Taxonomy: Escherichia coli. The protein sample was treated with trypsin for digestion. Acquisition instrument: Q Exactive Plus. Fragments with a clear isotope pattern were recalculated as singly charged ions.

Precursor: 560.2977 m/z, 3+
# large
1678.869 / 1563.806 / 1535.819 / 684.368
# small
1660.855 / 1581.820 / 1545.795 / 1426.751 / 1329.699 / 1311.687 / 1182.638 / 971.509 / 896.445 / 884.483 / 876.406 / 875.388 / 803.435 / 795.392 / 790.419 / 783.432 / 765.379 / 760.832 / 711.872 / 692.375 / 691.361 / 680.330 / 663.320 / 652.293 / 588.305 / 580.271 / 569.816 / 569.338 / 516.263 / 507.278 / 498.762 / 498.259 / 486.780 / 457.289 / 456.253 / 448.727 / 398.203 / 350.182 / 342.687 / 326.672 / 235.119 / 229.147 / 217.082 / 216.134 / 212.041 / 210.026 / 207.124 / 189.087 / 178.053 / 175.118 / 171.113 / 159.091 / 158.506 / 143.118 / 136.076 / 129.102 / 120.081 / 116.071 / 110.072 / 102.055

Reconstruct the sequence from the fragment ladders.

Precursor m/z 560.2977 at 3+ works out to 1677.871 Da neutral mass.

We read the y series from the C-terminus, starting from water plus a proton (19.018):
y1 116.071: +97.053 = P
y3 350.182: +234.111 = possibly A + Y, or F + S, or H + P (order not shown)
y5 580.271: +230.089 = possibly E + T, or M + V (order not shown)
y7 795.392: +215.121 = possibly K + S (order not shown)
y8 896.445: +101.053 = T
Spacing between the final y ion and MH+: 782.43 = a gap, left open

The b ions, taken from the N-terminus, build up from a proton (1.007):
b? 456.253: +455.246 = a gap, left open
b? 569.338: +113.085 = L/I
b? 684.368: +115.030 = D
b? 783.432: +99.064 = V
b? 884.483: +101.051 = T
b? 971.509: +87.026 = S
b? 1329.699: +358.190 = a gap, left open
b? 1426.751: +97.052 = P
b? 1563.806: +137.055 = H
From the last b ion up to MH+ less water: 97.06 = P

Between the cleavages of b 971.509 and y 580.271, by the precursor mass: 128.11 = K

From these steps alone: <455.246>LDVTSK<230.089>PHP. L = Leu or Ile.

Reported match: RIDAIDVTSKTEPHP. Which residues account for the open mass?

455.246 Da is RIDA, whose residues add up to 455.249.
230.089 Da is TE, whose residues add up to 230.090.
Peptide mass: 1677.869 Da (calculated).

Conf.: near certain
Fragment matches: 102.055 (immonium E) | 110.072 (immonium H) | 116.071 (y1) | 189.087 (internal-TS) | 216.134 (internal-SK) | 235.119 (y2-H2O) | 342.687 (b6²⁺) | 350.182 (y3) | 398.203 (y7²⁺) | 448.727 (y8²⁺) | 456.253 (b4) | 498.259 (y9²⁺) | 498.762 (y9²⁺ 13C) | 569.338 (b5) | 580.271 (y5) | 684.368 (b6) | 783.432 (b7) | 795.392 (y7) | 884.483 (b8) | 896.445 (y8) | 971.509 (b9) | 1182.638 (b11-H2O) | 1311.687 (b12-H2O) | 1329.699 (b12) | 1426.751 (b13) | 1535.819 (a14) | 1545.795 (b14-H2O) | 1563.806 (b14) | 1678.869 (parent)